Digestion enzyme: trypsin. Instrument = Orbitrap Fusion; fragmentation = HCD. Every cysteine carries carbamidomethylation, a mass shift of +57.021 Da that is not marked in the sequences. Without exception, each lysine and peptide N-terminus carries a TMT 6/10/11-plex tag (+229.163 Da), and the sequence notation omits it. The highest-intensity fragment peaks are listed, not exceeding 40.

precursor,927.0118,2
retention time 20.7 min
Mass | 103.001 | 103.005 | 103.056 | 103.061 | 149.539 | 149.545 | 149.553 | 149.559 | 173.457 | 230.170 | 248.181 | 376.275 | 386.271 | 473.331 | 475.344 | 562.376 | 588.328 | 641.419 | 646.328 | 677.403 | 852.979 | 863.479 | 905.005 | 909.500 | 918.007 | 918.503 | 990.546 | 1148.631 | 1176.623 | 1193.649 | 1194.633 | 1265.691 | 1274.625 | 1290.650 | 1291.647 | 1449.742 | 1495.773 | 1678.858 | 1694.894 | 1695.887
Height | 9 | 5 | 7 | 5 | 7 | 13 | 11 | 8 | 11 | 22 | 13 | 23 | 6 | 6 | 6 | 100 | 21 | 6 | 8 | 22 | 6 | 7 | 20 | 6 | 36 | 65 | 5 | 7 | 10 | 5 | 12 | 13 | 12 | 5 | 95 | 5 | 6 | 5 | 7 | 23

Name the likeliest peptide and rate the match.
RSDTSLTWN[Deamidated]SVK
Confidence: very strong, 99%

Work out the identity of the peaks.
intact tag (230.170); y1+ (376.275); b1+ (386.271); y2+ (475.344); y3+ (562.376); b3+ (588.328); b9++ (646.328); y4+ (677.403); y5+ (863.479); p-H2O++ (918.007); p-NH3++ (918.503); b7+ (990.546); a8+ (1148.631); b8+ (1176.623); y9+ (1265.691); b9-NH3+ (1274.625); b9+ (1291.647); y11-H2O+ (1449.742)

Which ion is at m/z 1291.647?
The signal at m/z 1291.647 corresponds to b9+, namely the first 9 residues (RSDTSLTWN), charge 1+.

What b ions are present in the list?
b1, b3, b7, b8 and b9.

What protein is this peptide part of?
Lactotransferrin (LTF, P02788), residues 462 to 473.